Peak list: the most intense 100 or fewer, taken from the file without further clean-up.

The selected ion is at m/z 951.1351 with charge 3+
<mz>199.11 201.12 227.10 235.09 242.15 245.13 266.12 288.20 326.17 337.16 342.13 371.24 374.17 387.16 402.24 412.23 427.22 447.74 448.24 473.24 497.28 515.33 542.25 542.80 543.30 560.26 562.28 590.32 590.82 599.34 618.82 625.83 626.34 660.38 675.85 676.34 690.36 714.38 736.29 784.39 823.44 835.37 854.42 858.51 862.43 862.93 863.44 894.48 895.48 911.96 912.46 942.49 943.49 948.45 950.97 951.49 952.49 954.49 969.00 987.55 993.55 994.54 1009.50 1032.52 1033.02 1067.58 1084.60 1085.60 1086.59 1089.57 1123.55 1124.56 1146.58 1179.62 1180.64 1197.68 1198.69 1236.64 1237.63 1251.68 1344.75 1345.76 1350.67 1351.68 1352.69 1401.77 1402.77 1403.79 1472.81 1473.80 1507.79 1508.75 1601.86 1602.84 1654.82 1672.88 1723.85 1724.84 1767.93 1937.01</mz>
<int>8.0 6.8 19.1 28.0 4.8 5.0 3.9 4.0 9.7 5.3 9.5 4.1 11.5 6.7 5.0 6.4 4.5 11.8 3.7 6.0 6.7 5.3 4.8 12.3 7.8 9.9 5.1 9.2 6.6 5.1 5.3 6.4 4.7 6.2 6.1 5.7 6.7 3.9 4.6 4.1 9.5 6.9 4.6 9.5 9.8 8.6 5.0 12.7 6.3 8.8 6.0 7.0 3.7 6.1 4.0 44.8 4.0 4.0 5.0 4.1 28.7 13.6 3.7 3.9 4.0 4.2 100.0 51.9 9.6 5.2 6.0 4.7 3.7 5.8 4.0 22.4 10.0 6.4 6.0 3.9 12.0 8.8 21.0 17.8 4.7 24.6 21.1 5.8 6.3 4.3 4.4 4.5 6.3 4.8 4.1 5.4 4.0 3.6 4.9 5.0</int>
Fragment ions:
- 235.09: y2 +TD
- 560.26: y5 +PEV
- 371.24: b3 +LTR
- 862.43: b8
- 1009.50: b9 +F
- 1123.55: b10 +N
- 562.28: b10²⁺
- 1236.64: b11 +L
- 618.82: b11²⁺
- 1350.67: b12 +N
- 675.85: b12²⁺
- 1723.85: b15 +PFE
- 911.96: b16²⁺ +V
- 1032.52: b18²⁺ +LQ
- 1146.58: b20²⁺ +ID
- 542.25: y5-H2O
- 326.17: int(IDP)
- 342.13: int(DPE)
- 374.17: int(PFE)
- 412.23: int(TRPG)
- 427.22: int(PEVT)
- 473.24: int(PFEV)
- 714.38: int(PFEVLQ)
- 863.44: b8 iso1
- 912.46: b16²⁺ iso1
- 1033.02: b18²⁺ iso1
- 1124.56: b10 iso1
- 1237.63: b11 iso1
- 1351.68: b12 iso1
- 1352.69: b12 iso2
ID: LTRPGSSYFNLNPFEVLQIDPEVTD, high
Theoretical neutral mass: 2850.4076 Da; Error: -8.5 ppm; Bonds covered: 11 of 24; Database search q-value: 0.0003; Order taken from the database: L1-R3, P4-Y8, P13-E15, L17-Q18, I19-D20, P21-V23, T24-D25

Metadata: Source organism: Cricetulus griseus. Conditions of this sample: strain: CHO-K1 (monoclonal antibody producing); material: cells; medium: SFM-II; treatment: temperature shift to 31 °C. Cleaved with trypsin. Fragmentation was carried out by HCD, with Orbitrap Eclipse as the instrument.